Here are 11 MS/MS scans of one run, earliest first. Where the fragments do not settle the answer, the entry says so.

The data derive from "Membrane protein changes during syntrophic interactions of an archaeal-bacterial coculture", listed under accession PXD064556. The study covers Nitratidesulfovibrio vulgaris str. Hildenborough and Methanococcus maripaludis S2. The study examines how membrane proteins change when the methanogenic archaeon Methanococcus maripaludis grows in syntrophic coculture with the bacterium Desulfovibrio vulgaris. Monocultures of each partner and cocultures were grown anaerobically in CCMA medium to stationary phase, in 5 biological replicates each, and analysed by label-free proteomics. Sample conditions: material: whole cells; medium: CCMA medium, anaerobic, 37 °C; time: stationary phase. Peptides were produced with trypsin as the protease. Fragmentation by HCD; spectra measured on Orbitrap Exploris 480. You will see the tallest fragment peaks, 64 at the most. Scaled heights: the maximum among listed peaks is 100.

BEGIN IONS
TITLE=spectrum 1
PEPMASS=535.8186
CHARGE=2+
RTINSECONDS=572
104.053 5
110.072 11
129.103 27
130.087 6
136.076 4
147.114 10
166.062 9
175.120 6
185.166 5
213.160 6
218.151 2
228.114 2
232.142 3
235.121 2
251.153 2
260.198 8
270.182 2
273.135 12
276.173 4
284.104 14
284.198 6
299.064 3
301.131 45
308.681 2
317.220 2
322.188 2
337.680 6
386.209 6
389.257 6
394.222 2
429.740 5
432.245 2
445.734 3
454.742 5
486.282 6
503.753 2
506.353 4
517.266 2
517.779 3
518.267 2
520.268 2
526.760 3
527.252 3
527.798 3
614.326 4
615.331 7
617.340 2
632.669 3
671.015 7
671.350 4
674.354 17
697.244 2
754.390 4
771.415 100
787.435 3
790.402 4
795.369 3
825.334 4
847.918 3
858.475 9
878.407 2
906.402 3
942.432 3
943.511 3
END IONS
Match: VLALHPGHAR
Confidence: 0.75
What each peak is: 110.072 is imm. H, 175.120 is y1, 185.166 is a2, 213.160 is b2, 284.198 is b3, 337.680 is y6++, 394.222 is y7++, 429.740 is y8++, 486.282 is y9++, 520.268 is y5-NH3, 674.354 is y6, 787.435 is y7, 858.475 is y8

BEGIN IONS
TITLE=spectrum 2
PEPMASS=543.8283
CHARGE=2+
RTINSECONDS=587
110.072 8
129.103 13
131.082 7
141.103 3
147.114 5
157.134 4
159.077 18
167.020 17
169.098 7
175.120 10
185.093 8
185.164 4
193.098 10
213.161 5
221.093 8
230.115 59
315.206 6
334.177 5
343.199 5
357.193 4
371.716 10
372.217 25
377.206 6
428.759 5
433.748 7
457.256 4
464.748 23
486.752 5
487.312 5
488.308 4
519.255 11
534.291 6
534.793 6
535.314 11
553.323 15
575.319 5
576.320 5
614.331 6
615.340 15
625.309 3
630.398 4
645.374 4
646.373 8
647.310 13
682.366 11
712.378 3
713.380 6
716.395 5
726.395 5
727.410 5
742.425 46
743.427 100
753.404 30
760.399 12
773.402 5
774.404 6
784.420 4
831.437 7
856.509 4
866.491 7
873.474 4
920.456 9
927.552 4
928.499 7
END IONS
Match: no confident match

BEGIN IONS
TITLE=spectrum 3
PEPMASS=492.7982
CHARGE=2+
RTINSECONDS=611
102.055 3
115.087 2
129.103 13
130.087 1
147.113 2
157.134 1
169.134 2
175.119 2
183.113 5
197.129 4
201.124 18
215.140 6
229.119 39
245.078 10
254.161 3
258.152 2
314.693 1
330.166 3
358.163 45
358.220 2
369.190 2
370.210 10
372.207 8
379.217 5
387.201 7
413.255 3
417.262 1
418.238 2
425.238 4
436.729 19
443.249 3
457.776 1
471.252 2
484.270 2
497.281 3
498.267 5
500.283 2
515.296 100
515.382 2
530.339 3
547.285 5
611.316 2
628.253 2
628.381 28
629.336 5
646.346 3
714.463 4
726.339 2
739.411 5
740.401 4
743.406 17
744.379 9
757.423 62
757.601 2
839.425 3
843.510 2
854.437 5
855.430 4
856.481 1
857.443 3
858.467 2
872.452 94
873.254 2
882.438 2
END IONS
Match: KLPVAATER
Confidence: 0.85
Mods: none; Molecular formula: C43H77N13O13; Matched intensity: 7%; Bonds covered: 3 of 8; Organism: Nitratidesulfovibrio vulgaris
What each peak is: 102.055 is imm. E, 175.119 is y1, 372.207 is y7++, 387.201 is y3-H2O, 547.285 is y5, 743.406 is y7
Looks chimeric with: IDEIPRDK, charge 2, m/z 493.27; its peaks: 147.113 is y1, 229.119 is b2, 358.163 is b3, 515.296 is y4, 628.381 is y5, 757.423 is y6, 839.425 is b7, 872.452 is y7

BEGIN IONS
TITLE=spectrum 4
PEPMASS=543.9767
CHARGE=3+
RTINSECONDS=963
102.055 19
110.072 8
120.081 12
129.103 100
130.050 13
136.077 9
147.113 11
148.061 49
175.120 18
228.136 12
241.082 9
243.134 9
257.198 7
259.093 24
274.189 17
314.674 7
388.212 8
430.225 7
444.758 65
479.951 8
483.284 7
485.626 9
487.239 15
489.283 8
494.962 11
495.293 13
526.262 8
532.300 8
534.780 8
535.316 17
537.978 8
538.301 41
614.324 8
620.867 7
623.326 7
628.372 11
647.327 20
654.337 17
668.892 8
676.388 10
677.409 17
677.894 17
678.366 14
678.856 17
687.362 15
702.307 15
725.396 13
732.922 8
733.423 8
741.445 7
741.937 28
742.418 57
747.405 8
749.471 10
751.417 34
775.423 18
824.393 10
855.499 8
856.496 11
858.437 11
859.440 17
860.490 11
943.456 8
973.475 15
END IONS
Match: unknown

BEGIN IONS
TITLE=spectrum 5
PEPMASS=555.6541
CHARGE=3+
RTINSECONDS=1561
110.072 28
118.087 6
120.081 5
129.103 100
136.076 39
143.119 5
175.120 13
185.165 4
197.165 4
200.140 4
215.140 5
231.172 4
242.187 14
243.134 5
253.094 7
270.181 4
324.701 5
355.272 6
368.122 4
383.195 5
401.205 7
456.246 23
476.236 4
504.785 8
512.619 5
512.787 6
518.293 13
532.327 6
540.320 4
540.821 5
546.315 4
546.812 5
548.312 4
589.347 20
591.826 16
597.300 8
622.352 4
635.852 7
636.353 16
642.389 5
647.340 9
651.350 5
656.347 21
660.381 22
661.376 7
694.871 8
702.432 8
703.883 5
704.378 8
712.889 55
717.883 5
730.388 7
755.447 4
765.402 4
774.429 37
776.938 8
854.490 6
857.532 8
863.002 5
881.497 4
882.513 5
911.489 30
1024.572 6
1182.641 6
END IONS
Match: no confident match
Seems to contain ions of: LKIESAIHNAGPFLR, charge 3, m/z 555.99; its peaks: 175.120 is y1, 242.187 is b2, 355.272 is b3, 532.327 is y4, 589.347 is y5, 660.381 is y6, 774.429 is y7, 911.489 is y8, 1024.572 is y9, 1182.641 is y11

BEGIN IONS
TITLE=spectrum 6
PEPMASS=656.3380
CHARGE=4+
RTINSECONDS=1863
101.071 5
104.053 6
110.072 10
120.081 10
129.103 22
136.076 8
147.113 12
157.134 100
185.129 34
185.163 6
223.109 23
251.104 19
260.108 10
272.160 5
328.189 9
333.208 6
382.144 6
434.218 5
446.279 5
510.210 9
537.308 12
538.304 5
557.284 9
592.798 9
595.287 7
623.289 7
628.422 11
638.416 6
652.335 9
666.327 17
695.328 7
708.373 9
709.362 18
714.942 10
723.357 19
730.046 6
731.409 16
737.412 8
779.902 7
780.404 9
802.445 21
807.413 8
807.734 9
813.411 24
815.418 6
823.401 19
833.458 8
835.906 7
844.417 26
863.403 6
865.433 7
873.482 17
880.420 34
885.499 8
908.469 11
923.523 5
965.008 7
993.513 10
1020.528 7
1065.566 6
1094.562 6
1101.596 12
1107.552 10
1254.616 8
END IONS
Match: not identified

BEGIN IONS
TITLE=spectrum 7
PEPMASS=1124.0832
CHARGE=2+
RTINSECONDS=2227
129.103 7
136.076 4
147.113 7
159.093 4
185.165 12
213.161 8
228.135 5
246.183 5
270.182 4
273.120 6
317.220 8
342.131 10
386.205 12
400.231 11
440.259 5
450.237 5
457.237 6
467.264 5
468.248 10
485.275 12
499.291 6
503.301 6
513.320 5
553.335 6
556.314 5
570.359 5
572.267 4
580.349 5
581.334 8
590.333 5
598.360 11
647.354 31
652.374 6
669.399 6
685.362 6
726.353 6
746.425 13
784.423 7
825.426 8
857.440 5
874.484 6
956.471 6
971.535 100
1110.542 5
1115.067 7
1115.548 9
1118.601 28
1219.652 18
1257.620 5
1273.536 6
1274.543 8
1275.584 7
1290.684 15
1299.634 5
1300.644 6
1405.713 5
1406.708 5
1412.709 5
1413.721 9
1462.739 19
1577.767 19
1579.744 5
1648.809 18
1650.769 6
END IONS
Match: none found
Seems to contain ions of: VIGTNLADGDATFPGAVGSWAVK, charge 2, m/z 1123.58; its peaks: 147.113 is y1, 213.161 is b2, 246.183 is y2, 270.182 is b3, 317.220 is y3, 485.275 is b5, 503.301 is y4, 590.333 is y5, 598.360 is b6, 647.354 is y6, 784.423 is b8, 874.484 is y9, 956.471 is b10, 971.535 is y10, 1118.601 is y11, 1219.652 is y12, 1290.684 is y13, 1405.713 is y14, 1462.739 is y15, 1577.767 is y16

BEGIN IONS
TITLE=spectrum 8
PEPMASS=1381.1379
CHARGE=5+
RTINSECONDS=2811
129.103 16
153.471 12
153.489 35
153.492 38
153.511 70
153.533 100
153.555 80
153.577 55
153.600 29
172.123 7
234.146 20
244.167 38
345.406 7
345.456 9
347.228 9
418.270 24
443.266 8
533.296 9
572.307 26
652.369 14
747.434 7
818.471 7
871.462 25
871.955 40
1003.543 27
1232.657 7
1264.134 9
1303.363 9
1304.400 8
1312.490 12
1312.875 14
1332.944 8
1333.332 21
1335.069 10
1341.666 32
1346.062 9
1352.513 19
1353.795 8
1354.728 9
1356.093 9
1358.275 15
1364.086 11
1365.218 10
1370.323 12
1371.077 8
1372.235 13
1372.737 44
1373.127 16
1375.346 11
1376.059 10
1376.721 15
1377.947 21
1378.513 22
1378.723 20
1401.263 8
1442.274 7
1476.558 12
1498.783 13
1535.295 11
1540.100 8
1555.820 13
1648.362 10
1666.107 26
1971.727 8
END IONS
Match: unidentified

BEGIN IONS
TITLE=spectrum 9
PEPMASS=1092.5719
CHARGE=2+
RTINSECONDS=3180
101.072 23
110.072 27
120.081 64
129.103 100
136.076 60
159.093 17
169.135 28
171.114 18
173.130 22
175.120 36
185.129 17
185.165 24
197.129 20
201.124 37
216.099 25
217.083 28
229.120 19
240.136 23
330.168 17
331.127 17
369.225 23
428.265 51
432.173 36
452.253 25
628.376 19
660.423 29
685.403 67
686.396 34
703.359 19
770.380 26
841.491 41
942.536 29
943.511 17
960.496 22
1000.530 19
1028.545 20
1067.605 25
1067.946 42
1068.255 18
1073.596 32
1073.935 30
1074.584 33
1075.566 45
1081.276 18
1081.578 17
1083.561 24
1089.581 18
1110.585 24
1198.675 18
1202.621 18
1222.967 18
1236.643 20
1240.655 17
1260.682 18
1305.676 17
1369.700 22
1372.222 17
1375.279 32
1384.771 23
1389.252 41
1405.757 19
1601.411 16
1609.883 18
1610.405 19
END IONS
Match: not identified

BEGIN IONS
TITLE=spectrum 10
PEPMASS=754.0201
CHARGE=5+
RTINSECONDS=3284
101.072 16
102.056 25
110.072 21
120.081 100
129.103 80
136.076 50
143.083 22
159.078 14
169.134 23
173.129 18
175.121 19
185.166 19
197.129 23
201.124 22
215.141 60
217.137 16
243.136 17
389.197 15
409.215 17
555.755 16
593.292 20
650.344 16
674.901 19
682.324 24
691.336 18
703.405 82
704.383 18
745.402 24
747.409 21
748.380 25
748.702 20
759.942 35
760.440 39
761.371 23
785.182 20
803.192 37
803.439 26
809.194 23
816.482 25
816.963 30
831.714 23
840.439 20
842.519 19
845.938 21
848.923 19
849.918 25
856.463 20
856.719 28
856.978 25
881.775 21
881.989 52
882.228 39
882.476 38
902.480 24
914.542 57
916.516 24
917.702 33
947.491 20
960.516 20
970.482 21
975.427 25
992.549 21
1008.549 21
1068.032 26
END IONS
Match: ELTTLAPYDRADSPHASLPVLLGAGLGHALEALLQR
Confidence: 0.60
What each peak is: 101.072 is imm. Q, 102.056 is a1, 110.072 is imm. H, 136.076 is imm. Y, 175.121 is y1, 215.141 is a2, 243.136 is b2, 674.901 is y13++, 703.405 is y14++, 759.942 is y15++, 760.440 is y15++ iso1, 816.482 is y16++, 842.519 is y7, 914.542 is y18++, 1068.032 is b20++

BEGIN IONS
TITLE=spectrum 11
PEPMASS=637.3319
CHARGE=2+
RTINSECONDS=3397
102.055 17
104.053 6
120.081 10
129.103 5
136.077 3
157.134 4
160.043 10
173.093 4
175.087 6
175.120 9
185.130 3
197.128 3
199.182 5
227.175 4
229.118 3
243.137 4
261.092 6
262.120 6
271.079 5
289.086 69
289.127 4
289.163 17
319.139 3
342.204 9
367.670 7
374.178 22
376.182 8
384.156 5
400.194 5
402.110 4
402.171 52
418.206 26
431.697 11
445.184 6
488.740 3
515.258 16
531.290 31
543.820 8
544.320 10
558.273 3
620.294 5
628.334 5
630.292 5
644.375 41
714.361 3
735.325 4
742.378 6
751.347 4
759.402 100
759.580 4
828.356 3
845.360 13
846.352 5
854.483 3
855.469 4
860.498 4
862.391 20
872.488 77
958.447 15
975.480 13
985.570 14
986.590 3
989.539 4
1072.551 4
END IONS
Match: unidentified